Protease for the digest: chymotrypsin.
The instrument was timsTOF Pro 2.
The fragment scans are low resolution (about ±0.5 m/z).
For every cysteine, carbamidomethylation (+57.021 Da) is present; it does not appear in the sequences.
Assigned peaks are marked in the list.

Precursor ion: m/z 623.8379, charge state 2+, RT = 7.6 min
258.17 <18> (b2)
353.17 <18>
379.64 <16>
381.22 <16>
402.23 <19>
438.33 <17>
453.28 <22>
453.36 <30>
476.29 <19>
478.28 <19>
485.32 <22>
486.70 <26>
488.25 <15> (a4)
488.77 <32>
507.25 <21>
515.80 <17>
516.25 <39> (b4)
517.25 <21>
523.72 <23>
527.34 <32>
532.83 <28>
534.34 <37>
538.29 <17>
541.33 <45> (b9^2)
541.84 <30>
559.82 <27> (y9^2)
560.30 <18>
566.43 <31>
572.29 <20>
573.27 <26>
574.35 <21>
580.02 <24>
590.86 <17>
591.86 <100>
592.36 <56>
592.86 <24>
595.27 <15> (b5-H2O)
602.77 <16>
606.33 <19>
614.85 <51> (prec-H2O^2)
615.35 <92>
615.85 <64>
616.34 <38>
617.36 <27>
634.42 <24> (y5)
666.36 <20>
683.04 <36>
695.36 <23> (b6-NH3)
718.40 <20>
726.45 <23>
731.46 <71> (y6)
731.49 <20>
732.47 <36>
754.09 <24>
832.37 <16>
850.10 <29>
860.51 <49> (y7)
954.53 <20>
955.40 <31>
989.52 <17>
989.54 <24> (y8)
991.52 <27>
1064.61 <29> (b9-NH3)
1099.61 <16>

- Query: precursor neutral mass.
  M = (m/z − 1.00728) × 2 = 1245.661 Da.

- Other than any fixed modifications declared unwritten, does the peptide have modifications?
  Yes. The peptide carries the following: oxidation on M10.

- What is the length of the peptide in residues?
  Residue count: 10.

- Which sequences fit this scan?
  KEEEPVKKIM(+15.99) (confidence 0.99)

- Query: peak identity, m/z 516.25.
  mz=516.25; ion=b4; description=the first 4 residues (KEEE), charge 1+

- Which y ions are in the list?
  y5, y6, y7, y8 and y9.

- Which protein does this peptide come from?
  Heterogeneous nuclear ribonucleoprotein D0 (HNRNPD, Q14103), residues 231 to 240.

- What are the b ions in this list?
  b2, b4 and b9.